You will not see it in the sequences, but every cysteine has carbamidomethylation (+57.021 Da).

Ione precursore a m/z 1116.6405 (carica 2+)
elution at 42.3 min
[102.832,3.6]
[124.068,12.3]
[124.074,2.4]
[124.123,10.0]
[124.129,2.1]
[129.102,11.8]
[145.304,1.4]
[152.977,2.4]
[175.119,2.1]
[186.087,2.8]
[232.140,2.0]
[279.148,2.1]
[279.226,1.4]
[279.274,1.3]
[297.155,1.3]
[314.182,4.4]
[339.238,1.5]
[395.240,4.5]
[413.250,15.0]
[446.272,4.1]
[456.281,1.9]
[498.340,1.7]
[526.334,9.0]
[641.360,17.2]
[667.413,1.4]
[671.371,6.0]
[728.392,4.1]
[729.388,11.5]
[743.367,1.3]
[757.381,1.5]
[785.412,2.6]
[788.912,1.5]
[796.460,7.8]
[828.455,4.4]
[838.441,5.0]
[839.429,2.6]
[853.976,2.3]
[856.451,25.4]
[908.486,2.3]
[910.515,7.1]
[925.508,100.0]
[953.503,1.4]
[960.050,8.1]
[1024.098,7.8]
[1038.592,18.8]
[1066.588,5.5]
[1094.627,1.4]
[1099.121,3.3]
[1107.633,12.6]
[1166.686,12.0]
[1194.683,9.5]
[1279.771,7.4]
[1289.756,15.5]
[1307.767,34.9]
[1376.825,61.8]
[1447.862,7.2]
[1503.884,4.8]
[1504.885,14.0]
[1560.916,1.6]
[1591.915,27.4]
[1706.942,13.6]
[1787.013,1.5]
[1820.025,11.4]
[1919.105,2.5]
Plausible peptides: {"GQKVLDSGAPIKIPVGPETLGR": 0.99}
Elemental formula: C99H170N28O30
Precursor mass error: +1.2 ppm
Bonds covered: 18 of 21
Source protein: ATP synthase F(1) complex subunit beta, mitochondrial (ATP5F1B, P06576)
Measured neutral mass: 2231.266 Da
Residues the ladder does not order: G1-Q2, P17-E18, T19-L20
Ion assignments:
[102.832,3.6] <?>
[124.068,12.3] <?>
[124.074,2.4] <?>
[124.123,10.0] <?>
[124.129,2.1] <?>
[129.102,11.8] <?>
[145.304,1.4] <?>
[152.977,2.4] <?>
[175.119,2.1] <y1>
[186.087,2.8] <b2>
[232.140,2.0] <y2>
[279.148,2.1] <?>
[279.226,1.4] <?>
[279.274,1.3] <?>
[297.155,1.3] <b3-17>
[314.182,4.4] <b3>
[339.238,1.5] <int(PIK)>
[395.240,4.5] <b4-18>
[413.250,15.0] <b4>
[446.272,4.1] <y4>
[456.281,1.9] <int(KVLD)>
[498.340,1.7] <a5>
[526.334,9.0] <b5>
[641.360,17.2] <b6>
[667.413,1.4] <?>
[671.371,6.0] <?>
[728.392,4.1] <b7>
[729.388,11.5] <y7>
[743.367,1.3] <?>
[757.381,1.5] <?>
[785.412,2.6] <b8>
[788.912,1.5] <?>
[796.460,7.8] <y16(2+)>
[828.455,4.4] <y8>
[838.441,5.0] <b9-18>
[839.429,2.6] <b9-17>
[853.976,2.3] <y17(2+)>
[856.451,25.4] <b9>
[908.486,2.3] <y9-17>
[910.515,7.1] <y18(2+)>
[925.508,100.0] <y9>
[953.503,1.4] <b10>
[960.050,8.1] <y19(2+)>
[1024.098,7.8] <y20(2+)>
[1038.592,18.8] <y10>
[1066.588,5.5] <b11>
[1094.627,1.4] <?>
[1099.121,3.3] <?>
[1107.633,12.6] <parent-18(2+)>
[1166.686,12.0] <y11>
[1194.683,9.5] <b12>
[1279.771,7.4] <y12>
[1289.756,15.5] <b13-18>
[1307.767,34.9] <b13>
[1376.825,61.8] <y13>
[1447.862,7.2] <y14>
[1503.884,4.8] <b15>
[1504.885,14.0] <y15>
[1560.916,1.6] <b16>
[1591.915,27.4] <y16>
[1706.942,13.6] <y17>
[1787.013,1.5] <b18>
[1820.025,11.4] <y18>
[1919.105,2.5] <y19>

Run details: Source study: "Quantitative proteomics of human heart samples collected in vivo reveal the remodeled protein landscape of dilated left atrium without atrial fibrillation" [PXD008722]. Source organism: Homo sapiens. Conditions of this sample: material: right atrium biopsy; clinical group: mitral valve regurgitation; fraction: 5. Peptides were generated by digestion with trypsin. Acquisition details: instrument Q Exactive, fragmentation HCD.